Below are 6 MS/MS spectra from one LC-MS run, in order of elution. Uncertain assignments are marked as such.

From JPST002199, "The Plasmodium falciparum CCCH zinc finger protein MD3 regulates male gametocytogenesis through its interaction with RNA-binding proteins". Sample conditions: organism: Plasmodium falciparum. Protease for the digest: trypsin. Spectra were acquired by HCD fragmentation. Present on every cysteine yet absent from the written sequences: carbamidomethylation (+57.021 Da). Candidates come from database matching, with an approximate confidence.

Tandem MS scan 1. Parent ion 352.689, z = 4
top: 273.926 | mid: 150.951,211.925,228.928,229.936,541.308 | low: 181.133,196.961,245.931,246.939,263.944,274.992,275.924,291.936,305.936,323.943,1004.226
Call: none found

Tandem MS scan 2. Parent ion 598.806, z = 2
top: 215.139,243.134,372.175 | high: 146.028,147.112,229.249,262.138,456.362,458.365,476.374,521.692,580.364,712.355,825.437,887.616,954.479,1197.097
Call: LEELISSYDK - 99%
Calculated monoisotopic mass: 1195.5972 Da; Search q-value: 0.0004
Assignments: a2 (215.139), b2 (243.134), b3 (372.175), y8 (954.479), y2 (262.138), y6 (712.355), y1 (147.112), y7 (825.437)

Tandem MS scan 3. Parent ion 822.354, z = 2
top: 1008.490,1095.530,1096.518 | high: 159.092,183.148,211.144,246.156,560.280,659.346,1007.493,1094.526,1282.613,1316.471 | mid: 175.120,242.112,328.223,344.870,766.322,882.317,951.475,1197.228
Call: unidentified

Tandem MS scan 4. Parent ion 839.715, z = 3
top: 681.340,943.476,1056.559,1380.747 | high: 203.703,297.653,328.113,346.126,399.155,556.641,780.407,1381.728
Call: DETAASDCADTPNILYVGPHQSR - 90%
Calculated monoisotopic mass: 2516.1238 Da; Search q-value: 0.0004
Assignments: y12 (1380.747), y6 (681.340), y8 (943.476), y9 (1056.559), b4-H2O (399.155), y7 (780.407), b3-H2O (328.113), b3 (346.126)

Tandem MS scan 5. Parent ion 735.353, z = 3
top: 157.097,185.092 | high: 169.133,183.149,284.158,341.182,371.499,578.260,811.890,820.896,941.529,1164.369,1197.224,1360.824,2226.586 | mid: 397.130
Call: no peptide assigned

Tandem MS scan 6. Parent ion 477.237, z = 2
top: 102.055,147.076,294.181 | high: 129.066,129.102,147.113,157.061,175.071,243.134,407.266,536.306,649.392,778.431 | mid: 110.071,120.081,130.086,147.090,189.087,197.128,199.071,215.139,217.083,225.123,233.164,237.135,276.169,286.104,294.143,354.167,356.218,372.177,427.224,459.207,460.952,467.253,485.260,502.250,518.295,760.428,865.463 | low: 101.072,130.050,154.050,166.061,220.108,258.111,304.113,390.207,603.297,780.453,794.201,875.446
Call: none found
A peptide near this m/z would explain some peaks: SSELELFK (2+), giving y1 (147.113), b2 (175.071), y2 (294.181), b3 (304.113), y3 (407.266), y4 (536.306), y5 (649.392), y6 (778.431), y7 (865.463)